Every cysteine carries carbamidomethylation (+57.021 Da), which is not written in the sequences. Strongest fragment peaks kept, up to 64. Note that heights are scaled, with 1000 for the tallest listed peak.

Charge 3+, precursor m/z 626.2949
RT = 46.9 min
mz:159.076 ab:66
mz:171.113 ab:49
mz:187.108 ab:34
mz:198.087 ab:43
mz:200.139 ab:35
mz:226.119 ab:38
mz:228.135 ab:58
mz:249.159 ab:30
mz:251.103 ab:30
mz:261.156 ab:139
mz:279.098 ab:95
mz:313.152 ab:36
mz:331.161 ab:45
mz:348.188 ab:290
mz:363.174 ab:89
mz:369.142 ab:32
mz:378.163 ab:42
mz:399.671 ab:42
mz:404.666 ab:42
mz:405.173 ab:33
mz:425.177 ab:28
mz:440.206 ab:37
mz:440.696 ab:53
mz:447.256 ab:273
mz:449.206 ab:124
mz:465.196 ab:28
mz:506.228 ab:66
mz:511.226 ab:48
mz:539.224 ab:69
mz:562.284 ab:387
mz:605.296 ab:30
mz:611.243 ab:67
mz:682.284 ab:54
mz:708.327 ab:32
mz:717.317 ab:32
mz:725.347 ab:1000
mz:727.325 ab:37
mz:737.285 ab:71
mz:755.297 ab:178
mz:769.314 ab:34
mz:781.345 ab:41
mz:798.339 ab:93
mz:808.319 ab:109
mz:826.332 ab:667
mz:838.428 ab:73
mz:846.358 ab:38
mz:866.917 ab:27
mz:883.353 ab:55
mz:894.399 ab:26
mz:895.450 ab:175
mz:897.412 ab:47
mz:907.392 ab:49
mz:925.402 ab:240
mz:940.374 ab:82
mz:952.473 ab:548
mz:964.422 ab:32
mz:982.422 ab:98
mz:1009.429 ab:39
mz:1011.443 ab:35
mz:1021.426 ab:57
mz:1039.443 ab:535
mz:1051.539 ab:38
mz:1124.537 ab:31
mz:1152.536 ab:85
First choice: GSAGEHSEAVGGIYDVSNK
Match confidence: 0.99
Calculated monoisotopic mass: 1875.8599 Da
Mass error: +1.6 ppm
Share of listed intensity explained: 87%
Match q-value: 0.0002
Source protein: arginine kinase (RvY_03866-1, A0A1D1UWK8)
Position in protein: 315-333
Species: Ramazzottius varieornatus
Measured neutral mass: 1875.863 Da
Annotated peaks:
* 261.16 = y2
* 348.19 = y3
* 447.26 = y4
* 562.28 = y5
* 725.35 = y6
* 363.17 = y6^2
* 838.43 = y7
* 895.45 = y8
* 952.47 = y9
* 1051.54 = y10
* 866.92 = y17^2
* 539.22 = b6
* 755.30 = b8
* 826.33 = b9
* 925.40 = b10
* 982.42 = b11
* 1039.44 = b12
* 1152.54 = b13
* 331.16 = y3-17
* 708.33 = y6-17
* 198.09 = b3-18
* 737.29 = b8-18
* 369.14 = b8-18^2
* 808.32 = b9-18
* 404.67 = b9-18^2
* 907.39 = b10-18
* 964.42 = b11-18
* 1021.43 = b12-18
* 511.23 = b12-18^2
* 798.34 = a9
* 897.41 = a10
* 1011.44 = a12
* 1124.54 = a13
* 159.08 = internal-SA
* 171.11 = internal-AV
* 187.11 = internal-VS
* 228.14 = internal-AVG
* 251.10 = internal-YD-28
* 279.10 = internal-YD
* 378.16 = internal-YDV
* 425.18 = internal-HSEA
* 449.21 = internal-GIYD
* 465.20 = internal-YDVS

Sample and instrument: The study covers Ramazzottius varieornatus and Hypsibius exemplaris. Proteins were digested with trypsin. Peptides were fragmented with HCD and the spectra were recorded on Orbitrap Exploris 480.